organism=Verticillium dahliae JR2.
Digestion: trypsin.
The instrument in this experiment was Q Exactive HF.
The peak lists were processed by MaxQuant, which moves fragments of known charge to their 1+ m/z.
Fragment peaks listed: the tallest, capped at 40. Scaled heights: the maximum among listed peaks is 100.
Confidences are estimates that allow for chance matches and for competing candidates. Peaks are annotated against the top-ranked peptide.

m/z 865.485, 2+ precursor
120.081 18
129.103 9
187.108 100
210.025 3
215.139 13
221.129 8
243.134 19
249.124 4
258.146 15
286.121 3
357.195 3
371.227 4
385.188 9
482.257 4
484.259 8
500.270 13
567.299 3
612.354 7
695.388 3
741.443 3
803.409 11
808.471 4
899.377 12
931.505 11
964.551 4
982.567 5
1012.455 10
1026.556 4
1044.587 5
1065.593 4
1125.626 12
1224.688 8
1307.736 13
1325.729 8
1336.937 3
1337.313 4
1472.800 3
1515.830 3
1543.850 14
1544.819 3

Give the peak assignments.
y2+	187.108
y3+	258.146
b2+	243.134
b5+	500.270
b7+	741.443
b10+	1026.556
b11+	1125.626
b12+	1224.688
b13+	1325.729
b14+	1472.800
b15+	1543.850
b5-H2O+	482.257
b13-H2O+	1307.736
a2+	215.139
internal TF-CO	221.129
internal TF	249.124
internal PGM	286.121
internal TGVL	371.227
internal PGMV	385.188
internal PGMVV	484.259
F immonium	120.081

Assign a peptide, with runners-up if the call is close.
IETGVLKPGMVVTFAPA (very high)

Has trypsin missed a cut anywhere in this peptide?
No missed cleavages.

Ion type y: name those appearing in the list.
y2 and y3.

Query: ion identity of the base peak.
The ion at m/z 187.108 is y2+, corresponding to the last 2 residues (PA), charge 1+.